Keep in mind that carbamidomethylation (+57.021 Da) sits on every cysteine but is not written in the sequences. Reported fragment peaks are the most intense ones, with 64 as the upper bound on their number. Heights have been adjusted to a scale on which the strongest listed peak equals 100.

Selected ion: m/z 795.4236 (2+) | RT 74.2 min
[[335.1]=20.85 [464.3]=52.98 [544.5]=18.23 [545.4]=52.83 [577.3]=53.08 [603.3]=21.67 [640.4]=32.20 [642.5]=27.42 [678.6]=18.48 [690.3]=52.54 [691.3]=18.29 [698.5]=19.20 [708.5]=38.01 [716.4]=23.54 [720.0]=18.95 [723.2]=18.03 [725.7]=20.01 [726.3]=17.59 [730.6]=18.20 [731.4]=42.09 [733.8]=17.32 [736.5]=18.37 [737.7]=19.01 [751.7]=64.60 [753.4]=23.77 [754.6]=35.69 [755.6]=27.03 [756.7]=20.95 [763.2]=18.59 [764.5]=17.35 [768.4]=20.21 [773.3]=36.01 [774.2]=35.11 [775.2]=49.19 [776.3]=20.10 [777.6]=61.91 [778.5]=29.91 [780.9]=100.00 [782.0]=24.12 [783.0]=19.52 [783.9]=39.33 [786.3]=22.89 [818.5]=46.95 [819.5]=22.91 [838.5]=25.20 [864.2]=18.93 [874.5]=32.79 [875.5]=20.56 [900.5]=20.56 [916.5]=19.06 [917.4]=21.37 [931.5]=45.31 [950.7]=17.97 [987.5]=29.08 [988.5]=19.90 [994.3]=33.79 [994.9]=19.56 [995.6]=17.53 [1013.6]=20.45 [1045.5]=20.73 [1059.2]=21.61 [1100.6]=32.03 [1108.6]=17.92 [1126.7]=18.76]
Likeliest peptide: NFEVLIEEAGLAER (prob. 0.90)
Formula: C70H112N18O24
Precursor error: +14.4 ppm
Intensity explained: 15%
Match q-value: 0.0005
Assigned peaks: [(545.4, "y5"), (603.3, "b5"), (698.5, "b6-H2O"), (716.4, "b6"), (874.5, "y8"), (875.5, "y8 M+1"), (987.5, "y9"), (988.5, "y9 M+1"), (1045.5, "b9"), (1100.6, "y10")]

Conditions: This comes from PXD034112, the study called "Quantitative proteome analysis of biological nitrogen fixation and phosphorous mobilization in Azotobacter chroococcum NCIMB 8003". Conditions of this sample: organism: Azotobacter chroococcum; strain: NCIMB 8003; material: cells. Protease for the digest: trypsin. The spectra come from Orbitrap Fusion, and fragmentation was by CID. Expect fragment mass errors of up to 0.5 m/z.